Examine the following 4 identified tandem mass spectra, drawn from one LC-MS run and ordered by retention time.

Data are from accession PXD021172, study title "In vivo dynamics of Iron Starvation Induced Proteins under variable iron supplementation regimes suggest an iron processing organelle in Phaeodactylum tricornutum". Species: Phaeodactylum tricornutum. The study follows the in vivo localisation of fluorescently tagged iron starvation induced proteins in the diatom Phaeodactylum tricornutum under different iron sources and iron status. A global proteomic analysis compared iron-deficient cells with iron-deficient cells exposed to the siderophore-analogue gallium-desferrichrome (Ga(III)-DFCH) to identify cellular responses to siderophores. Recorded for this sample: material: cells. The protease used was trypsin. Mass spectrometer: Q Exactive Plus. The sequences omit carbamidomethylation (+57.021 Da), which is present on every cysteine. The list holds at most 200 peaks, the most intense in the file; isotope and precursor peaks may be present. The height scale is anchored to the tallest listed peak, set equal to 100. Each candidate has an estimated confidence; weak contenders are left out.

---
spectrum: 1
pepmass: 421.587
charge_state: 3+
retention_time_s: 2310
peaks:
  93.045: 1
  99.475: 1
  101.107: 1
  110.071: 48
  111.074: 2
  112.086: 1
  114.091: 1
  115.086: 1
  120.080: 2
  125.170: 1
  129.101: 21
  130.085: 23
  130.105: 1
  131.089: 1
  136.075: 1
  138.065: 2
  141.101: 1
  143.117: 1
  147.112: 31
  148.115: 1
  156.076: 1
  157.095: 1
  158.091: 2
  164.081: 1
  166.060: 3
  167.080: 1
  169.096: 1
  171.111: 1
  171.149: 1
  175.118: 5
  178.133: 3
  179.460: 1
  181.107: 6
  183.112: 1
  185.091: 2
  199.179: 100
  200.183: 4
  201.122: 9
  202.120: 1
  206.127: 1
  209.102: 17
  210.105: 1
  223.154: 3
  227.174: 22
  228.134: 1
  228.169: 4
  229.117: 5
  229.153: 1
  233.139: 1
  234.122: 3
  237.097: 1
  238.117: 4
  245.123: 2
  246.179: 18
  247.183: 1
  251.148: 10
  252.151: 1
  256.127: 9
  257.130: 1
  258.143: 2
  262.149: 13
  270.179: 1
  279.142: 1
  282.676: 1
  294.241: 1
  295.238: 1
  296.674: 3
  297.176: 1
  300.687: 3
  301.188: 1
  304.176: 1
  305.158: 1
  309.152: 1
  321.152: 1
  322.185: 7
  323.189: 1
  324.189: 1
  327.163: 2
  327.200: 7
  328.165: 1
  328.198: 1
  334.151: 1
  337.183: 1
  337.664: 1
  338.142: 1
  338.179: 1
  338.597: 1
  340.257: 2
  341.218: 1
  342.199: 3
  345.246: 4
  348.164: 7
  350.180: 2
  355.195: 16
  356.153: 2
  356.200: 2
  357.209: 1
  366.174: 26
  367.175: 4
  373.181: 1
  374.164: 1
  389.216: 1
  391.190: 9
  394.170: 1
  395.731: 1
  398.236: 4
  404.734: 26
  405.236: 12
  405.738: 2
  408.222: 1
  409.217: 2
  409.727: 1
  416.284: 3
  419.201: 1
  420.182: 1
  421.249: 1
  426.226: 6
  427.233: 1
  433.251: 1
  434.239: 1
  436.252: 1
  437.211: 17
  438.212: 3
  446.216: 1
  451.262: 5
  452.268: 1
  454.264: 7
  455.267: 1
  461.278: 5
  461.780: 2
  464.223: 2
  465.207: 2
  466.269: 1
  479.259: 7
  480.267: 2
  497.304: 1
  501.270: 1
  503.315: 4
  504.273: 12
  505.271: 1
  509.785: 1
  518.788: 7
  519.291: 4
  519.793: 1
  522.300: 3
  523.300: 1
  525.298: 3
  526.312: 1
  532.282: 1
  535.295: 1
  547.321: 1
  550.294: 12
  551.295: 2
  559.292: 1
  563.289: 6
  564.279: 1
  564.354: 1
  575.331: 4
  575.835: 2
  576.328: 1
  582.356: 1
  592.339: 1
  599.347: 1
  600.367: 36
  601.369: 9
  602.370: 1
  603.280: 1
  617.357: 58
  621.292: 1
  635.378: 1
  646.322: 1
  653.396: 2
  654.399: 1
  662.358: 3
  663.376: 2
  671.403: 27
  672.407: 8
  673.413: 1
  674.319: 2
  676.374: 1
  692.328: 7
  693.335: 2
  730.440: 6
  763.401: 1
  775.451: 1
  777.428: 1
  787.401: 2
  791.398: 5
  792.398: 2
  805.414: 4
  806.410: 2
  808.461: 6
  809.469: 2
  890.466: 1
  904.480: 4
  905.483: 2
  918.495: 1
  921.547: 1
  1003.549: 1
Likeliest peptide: LIDLHAPSAVVK [firm]
Peak identities: 101.107 K immonium, 110.071 H immonium, 111.074 H immonium iso1, 129.101 y(1)-H2O+, 130.085 y(1)-NH3+, 130.105 y(1)-H2O+ iso1, 131.089 y(1)-NH3+ iso1, 141.101 internal-AP-CO, 143.117 internal-AV-CO, 147.112 y(1)+, 148.115 y(1)+ iso1, 157.095 internal-PS-CO, 167.080 internal-PS-H2O, 169.096 internal-AP, 171.111 internal-AV, 181.107 internal-HA-CO, 185.091 internal-PS, 199.179 a(2)+, 200.183 a(2)+ iso1, 201.122 internal-ID-CO, 209.102 internal-HA, 210.105 internal-HA iso1, 223.154 internal-LH-CO, 227.174 b(2)+, 228.169 y(2)-H2O+, 229.117 internal-ID, 229.153 y(2)-NH3+, 238.117 internal-APS-H2O, 246.179 y(2)+, 247.183 y(2)+ iso1, 251.148 internal-LH, 252.151 internal-LH iso1, 256.127 internal-APS, 257.130 internal-APS iso1, 258.143 internal-SAV, 270.179 internal-AVV, 296.674 b(5)++, 297.176 b(5)++ iso1, 300.687 y(6)++, 301.188 y(6)++ iso1, 322.185 internal-LHA, 323.189 internal-LHA iso1, 324.189 internal-LHA iso2, 327.163 internal-APSA, 327.200 y(7)-H2O++, 328.165 internal-APSA iso1, 342.199 b(3)+, 345.246 y(3)+, 355.195 internal-PSAV, 356.200 internal-PSAV iso1, 357.209 internal-SAVV, 366.174 internal-DLH, 367.175 internal-DLH iso1, 395.731 y(8)-H2O++, 404.734 y(8)++, 405.236 y(8)++ iso1, 405.738 y(8)++ iso2, 416.284 y(4)+, 437.211 internal-DLHA, 438.212 internal-DLHA iso1, 454.264 internal-PSAVV, 455.267 internal-PSAVV iso1, 461.278 y(9)++, 461.780 y(9)++ iso1, 479.259 internal-IDLH, 480.267 internal-IDLH iso1, 503.315 y(5)+, 509.785 y(10)-H2O++, 518.788 y(10)++, 519.291 y(10)++ iso1, 519.793 y(10)++ iso2, 575.331 y(11)++, 575.835 y(11)++ iso1, 582.356 y(6)-H2O+, 592.339 b(5)+, 600.367 y(6)+, 601.369 y(6)+ iso1, 602.370 y(6)+ iso2, 635.378 a(6)+, 653.396 y(7)-H2O+, 654.399 y(7)-H2O+ iso1, 663.376 b(6)+, 671.403 y(7)+, 672.407 y(7)+ iso1, 673.413 y(7)+ iso2, 808.461 y(8)+, 809.469 y(8)+ iso1, 918.495 b(9)+, 921.547 y(9)+

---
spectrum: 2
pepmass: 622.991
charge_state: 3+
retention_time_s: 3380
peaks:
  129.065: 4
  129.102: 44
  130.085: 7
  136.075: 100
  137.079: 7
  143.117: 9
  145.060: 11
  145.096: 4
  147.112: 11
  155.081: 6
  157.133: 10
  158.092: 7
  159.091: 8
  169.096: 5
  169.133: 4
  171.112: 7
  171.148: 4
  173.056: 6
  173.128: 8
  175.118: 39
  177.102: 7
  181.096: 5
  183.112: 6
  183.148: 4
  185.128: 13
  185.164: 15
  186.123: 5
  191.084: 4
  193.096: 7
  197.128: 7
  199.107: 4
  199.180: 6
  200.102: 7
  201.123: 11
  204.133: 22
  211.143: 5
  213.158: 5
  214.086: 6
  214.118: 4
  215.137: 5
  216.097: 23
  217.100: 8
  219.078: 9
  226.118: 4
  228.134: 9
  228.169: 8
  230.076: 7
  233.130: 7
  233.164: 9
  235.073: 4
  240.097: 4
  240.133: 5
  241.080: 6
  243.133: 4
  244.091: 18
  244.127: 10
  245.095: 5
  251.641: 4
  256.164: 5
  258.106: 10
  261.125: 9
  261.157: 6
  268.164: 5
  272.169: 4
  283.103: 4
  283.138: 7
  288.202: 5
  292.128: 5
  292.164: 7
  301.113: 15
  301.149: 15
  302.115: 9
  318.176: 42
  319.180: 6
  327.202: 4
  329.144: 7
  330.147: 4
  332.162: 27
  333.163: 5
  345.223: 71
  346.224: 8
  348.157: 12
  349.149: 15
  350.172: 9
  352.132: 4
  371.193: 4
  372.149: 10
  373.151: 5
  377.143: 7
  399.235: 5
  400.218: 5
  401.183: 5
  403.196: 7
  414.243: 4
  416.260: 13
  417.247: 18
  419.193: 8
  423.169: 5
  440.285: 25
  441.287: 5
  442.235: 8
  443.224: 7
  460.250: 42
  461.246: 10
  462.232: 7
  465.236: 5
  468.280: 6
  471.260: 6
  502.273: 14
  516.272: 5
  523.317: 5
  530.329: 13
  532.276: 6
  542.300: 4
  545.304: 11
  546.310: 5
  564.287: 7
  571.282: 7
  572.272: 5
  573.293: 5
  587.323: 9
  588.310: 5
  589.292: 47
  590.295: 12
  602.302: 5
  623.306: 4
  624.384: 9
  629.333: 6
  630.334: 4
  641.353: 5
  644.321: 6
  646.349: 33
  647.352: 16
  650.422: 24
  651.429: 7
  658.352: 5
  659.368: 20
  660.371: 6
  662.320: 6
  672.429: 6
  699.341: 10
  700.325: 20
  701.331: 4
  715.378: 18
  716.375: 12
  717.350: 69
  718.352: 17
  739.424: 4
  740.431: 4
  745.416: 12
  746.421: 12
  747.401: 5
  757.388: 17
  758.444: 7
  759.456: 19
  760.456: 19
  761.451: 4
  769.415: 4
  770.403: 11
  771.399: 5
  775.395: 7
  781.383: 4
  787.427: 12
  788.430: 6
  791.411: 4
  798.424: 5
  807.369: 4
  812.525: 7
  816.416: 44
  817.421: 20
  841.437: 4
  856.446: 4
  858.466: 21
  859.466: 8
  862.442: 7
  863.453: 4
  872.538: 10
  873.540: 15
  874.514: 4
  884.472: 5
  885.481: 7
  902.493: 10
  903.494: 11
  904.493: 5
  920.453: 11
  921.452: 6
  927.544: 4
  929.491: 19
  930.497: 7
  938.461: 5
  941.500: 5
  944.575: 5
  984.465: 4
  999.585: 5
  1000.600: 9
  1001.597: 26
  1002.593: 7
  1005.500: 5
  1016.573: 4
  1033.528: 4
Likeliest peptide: LAM[Oxidation]LAAAGFM[Oxidation]AQELVNGK [good]
Peak identities: 129.102 y(1)-H2O+, 130.085 y(1)-NH3+, 147.112 y(1)+, 157.133 a(2)+, 185.128 b(2)+, 186.123 y(2)-H2O+, 204.133 y(2)+, 268.164 b(3)-CH4SO+, 301.149 y(3)-NH3+, 318.176 y(3)+, 319.180 y(3)+ iso1, 332.162 b(3)+, 333.163 b(3)+ iso1, 399.235 y(4)-H2O+, 400.218 y(4)-NH3+, 417.247 y(4)+, 530.329 y(5)+, 587.323 b(6)+, 641.353 y(6)-H2O+, 658.352 b(7)+, 659.368 y(6)+, 660.371 y(6)+ iso1, 715.378 b(8)+, 769.415 y(7)-H2O+, 770.403 y(7)-NH3+, 787.427 y(7)+, 788.430 y(7)+ iso1, 841.437 y(8)-NH3+, 858.466 y(8)+, 859.466 y(8)+ iso1, 862.442 b(9)+, 863.453 b(9)+ iso1, 941.500 y(9)-CH4SO+, 1005.500 y(9)+

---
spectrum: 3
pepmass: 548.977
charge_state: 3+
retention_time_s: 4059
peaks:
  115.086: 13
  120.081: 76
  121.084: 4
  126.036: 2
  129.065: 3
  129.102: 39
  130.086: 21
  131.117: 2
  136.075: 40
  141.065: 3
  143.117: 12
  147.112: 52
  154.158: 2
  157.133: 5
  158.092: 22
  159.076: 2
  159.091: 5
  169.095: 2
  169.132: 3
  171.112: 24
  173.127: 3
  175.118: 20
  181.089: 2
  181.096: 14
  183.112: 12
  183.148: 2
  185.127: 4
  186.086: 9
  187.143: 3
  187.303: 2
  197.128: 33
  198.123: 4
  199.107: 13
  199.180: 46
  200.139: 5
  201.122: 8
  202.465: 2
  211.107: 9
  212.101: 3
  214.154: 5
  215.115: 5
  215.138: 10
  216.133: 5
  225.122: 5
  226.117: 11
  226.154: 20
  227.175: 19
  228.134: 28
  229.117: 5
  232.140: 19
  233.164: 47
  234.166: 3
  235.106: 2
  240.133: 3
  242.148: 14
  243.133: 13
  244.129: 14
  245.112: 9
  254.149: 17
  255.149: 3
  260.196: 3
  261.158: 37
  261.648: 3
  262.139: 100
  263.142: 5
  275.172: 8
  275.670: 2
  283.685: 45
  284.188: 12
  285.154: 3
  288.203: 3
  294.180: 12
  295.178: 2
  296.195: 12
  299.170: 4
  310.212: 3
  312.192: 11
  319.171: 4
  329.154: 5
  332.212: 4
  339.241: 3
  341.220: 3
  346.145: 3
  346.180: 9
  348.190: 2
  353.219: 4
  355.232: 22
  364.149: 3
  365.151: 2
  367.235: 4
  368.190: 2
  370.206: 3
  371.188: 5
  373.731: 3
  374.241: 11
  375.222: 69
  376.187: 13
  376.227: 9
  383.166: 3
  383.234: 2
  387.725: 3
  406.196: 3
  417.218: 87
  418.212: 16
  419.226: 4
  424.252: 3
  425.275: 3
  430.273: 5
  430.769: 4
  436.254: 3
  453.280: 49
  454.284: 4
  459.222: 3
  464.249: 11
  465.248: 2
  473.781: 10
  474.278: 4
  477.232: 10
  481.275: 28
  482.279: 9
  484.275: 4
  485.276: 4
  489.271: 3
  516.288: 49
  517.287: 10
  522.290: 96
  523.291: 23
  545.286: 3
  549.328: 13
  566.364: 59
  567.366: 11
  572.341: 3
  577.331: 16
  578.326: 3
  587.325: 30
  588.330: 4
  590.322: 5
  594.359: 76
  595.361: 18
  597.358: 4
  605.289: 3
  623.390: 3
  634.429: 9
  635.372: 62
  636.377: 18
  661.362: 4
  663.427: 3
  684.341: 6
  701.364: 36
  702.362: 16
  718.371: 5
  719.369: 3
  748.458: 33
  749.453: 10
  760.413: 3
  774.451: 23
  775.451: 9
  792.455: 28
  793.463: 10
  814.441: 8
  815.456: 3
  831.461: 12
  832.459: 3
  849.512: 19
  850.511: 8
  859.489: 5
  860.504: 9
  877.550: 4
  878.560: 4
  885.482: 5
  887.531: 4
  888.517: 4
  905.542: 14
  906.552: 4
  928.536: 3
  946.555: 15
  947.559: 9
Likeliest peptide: LLQIEYALNAVANGR [good]
Peak identities: 136.075 Y immonium, 158.092 y(1)-NH3+, 175.118 y(1)+, 199.180 a(2)+, 215.115 y(2)-NH3+, 227.175 b(2)+, 232.140 y(2)+, 242.148 internal-AVA, 285.154 internal-NAV, 299.170 internal-ALN, 329.154 y(3)-NH3+, 346.180 y(3)+, 348.190 internal-YAL, 355.232 b(3)+, 364.149 internal-EYA, 370.206 internal-ALNA, 371.188 internal-QIE, 406.196 internal-IEY, 417.218 y(4)+, 477.232 internal-IEYA, 484.275 internal-LQIE, 516.288 y(5)+, 517.287 y(5)+ iso1, 587.325 y(6)+, 588.330 y(6)+ iso1, 597.358 b(5)+, 684.341 y(7)-NH3+, 701.364 y(7)+, 702.362 y(7)+ iso1, 760.413 b(6)+, 814.441 y(8)+, 831.461 b(7)+, 832.459 b(7)+ iso1, 885.482 y(9)+

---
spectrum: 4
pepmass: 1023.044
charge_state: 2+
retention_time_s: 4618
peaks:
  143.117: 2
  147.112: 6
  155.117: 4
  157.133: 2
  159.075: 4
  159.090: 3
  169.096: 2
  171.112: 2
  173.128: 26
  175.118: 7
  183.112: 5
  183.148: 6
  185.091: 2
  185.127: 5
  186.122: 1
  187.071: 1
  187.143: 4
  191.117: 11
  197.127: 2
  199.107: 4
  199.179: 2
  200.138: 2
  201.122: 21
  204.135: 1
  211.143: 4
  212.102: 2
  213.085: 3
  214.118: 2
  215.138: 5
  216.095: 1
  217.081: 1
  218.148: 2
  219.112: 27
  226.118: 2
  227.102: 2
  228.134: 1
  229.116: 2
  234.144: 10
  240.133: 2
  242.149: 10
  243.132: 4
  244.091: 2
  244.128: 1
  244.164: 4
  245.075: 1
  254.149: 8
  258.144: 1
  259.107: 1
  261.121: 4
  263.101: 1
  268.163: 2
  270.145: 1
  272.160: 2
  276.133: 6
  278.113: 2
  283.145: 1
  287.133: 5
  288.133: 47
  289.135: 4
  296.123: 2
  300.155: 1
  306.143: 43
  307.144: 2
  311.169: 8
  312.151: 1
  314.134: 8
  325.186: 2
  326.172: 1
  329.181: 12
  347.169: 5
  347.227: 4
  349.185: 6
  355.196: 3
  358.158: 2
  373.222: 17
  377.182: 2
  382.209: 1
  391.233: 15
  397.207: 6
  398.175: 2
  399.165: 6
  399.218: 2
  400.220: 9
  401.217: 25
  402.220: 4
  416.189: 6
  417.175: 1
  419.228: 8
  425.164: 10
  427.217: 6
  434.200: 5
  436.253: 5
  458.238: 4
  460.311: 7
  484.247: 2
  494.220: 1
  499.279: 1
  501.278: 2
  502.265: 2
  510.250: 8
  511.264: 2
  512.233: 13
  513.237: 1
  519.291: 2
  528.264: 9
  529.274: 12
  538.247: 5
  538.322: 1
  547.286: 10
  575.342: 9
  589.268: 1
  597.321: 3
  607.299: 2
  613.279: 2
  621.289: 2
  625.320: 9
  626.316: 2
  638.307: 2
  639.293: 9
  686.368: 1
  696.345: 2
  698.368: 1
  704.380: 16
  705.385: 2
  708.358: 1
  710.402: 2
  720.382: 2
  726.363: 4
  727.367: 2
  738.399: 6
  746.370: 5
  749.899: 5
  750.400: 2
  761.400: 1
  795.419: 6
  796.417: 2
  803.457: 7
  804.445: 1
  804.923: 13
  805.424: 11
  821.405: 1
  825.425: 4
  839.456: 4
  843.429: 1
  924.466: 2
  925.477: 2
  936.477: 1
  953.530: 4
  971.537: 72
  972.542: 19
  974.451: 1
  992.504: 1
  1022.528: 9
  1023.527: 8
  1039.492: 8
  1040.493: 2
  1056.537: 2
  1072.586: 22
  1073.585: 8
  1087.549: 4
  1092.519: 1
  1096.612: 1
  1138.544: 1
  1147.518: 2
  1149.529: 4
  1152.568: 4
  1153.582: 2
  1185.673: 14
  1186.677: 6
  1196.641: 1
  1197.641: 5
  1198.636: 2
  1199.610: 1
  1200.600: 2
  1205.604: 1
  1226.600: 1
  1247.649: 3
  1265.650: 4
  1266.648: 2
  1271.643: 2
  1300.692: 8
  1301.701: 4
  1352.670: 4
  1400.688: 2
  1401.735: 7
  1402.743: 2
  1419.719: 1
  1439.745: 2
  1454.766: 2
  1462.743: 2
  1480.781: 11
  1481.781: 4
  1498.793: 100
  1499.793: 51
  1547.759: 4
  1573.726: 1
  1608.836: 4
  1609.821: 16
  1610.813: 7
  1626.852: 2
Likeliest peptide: FASIQPTDLTPAVEDLLSK [firm]
Peak identities: 143.117 internal-AV-CO, 147.112 y(1)+, 159.075 internal-AS, 169.096 internal-PA, 171.112 internal-AV, 173.128 internal-SI-CO, 183.112 internal-SI-H2O, 187.143 internal-LT-CO, 191.117 a(2)+, 197.127 internal-LT-H2O, 199.107 internal-PT, 201.122 internal-SI, 215.138 internal-LT, 217.081 internal-TD, 219.112 b(2)+, 226.118 internal-QP, 229.116 internal-DL, 234.144 y(2)+, 242.149 internal-IQ, 245.075 internal-ED, 254.149 internal-ASI-H2O, 268.163 internal-PAV, 270.145 internal-TPA, 272.160 internal-ASI, 288.133 b(3)-H2O+, 289.135 b(3)-H2O+ iso1, 296.123 internal-PTD-H2O, 300.155 internal-AVE, 306.143 b(3)+, 307.144 b(3)+ iso1, 311.169 internal-SIQ-H2O, 314.134 internal-PTD, 329.181 internal-SIQ, 347.227 y(3)+, 358.158 internal-EDL, 391.233 a(4)+, 397.207 internal-PAVE, 400.220 internal-ASIQ, 401.217 b(4)-H2O+, 402.220 b(4)-H2O+ iso1, 419.228 b(4)+, 427.217 internal-PTDL, 460.311 y(4)+, 512.233 internal-PAVED, 513.237 internal-PAVED iso1, 519.291 a(5)+, 528.264 internal-PTDLT, 529.274 b(5)-H2O+, 547.286 b(5)+, 575.342 y(5)+, 625.320 internal-PTDLTP, 686.368 y(6)-H2O+, 704.380 y(6)+, 705.385 y(6)+ iso1, 749.899 y(14)++, 750.400 y(14)++ iso1, 804.923 y(15)-H2O++, 805.424 y(15)-H2O++ iso1, 953.530 y(9)-H2O+, 971.537 y(9)+, 972.542 y(9)+ iso1, 1056.537 b(10)-H2O+, 1072.586 y(10)+, 1073.585 y(10)+ iso1, 1185.673 y(11)+, 1186.677 y(11)+ iso1, 1300.692 y(12)+, 1301.701 y(12)+ iso1, 1401.735 y(13)+, 1402.743 y(13)+ iso1, 1480.781 y(14)-H2O+, 1481.781 y(14)-H2O+ iso1, 1498.793 y(14)+, 1499.793 y(14)+ iso1, 1608.836 y(15)-H2O+, 1609.821 y(15)-NH3+, 1610.813 y(15)-NH3+ iso1, 1626.852 y(15)+